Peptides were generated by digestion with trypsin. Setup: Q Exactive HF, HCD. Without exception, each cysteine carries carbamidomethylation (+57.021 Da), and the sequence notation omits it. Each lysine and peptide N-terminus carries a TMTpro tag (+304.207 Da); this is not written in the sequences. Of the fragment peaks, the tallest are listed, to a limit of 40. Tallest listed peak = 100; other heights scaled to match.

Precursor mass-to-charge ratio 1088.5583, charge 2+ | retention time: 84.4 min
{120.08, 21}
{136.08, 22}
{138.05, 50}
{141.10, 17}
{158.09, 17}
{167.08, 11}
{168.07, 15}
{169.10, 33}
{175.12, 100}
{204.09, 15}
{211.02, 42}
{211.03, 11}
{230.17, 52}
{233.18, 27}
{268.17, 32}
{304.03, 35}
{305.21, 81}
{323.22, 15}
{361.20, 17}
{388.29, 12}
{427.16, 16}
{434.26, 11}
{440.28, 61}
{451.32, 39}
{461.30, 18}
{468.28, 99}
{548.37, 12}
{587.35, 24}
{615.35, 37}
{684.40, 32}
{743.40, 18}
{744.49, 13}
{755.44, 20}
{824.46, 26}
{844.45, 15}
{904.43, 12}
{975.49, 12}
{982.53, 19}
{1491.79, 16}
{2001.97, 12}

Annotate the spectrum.
175.12 y1 +R
587.35 y5
684.40 y6 +P
755.44 y7 +A
468.28 b1 +Y
615.35 b2 +F
743.40 b4 +AG
844.45 b5 +T
2001.97 b16
158.09 y1-NH3
440.28 a1
141.10 internal-AP-CO
169.10 internal-AP
268.17 internal-PAV
120.08 Imm-F
136.08 Imm-Y
305.21 tag ion

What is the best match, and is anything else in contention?
YFAGTM[Oxidation]AEETAPAVLER
Assignment confidence: highly likely, 90%